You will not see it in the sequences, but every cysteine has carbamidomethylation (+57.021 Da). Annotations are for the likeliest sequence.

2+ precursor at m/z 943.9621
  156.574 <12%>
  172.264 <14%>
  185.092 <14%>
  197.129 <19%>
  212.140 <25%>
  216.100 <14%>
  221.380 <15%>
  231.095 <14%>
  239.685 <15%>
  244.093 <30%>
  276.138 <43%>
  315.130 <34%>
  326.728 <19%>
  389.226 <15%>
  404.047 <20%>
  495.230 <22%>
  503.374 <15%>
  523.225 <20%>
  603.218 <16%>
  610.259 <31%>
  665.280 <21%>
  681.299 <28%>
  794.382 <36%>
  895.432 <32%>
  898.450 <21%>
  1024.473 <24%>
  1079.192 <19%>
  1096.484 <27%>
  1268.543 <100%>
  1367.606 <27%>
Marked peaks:
1268.543,b13
276.138,int(M[+15.9949]K)
794.382,b9
315.130,b4
895.432,b10
610.259,b7
244.093,b3
681.299,b8
1367.606,b14
1024.473,b11
495.230,a6
523.225,b6
389.226,int(M[+15.9949]KL)
216.100,a3
Call: [+42.0106]-SGGAAHSALTEEDVM[+15.9949]KLL
Reliability: 0.99
Competing matches: none
Theoretical neutral mass: 1885.9091 Da | Error: +0.3 ppm | Bonds covered: 10 of 17 | Precursor neutral mass: 1885.910 Da | Residues whose order the peaks leave open: S1-G3, A5-H6, E12-D13, M15-L18

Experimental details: The analysed material came from Caenorhabditis elegans. Sample details: strain: syp-4::ha(ie29); gfp::cosa-1(meIs8); genotype: HA-tagged SYP-4, GFP-tagged COSA-1; material: meiotic nuclei from germline; time: young adult (48 hours after L1); medium: peptone-enriched nematode growth medium with E. coli OP50; treatment: bait: anti-HA antibody (SYP-4::HA); extract: anti-HA immunoprecipitation, in-gel digestion. Digest: chymotrypsin.